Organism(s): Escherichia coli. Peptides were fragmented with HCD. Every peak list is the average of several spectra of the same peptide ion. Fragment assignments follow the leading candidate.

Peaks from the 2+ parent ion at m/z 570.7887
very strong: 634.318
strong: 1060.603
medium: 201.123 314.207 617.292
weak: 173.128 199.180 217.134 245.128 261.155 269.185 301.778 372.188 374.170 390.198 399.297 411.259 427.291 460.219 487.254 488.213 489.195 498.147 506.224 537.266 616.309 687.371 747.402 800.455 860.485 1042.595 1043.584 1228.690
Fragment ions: PF-28 internal 217.134 | PF internal 245.128 | y2 261.155 | y3-18 372.188 | PFE internal 374.170 | y3 390.198 | IPFE internal 487.254 | PFEN internal 488.213 | y4 537.266 | y5-18 616.309 | y5-17 617.292 | y5 634.318 | y6 747.402 | y7 860.485
Peptide call: T[Phospho]VLIPFENK (confidence 99%)
Chemical formula: C50H82N11O17P | Protein's organism: Escherichia coli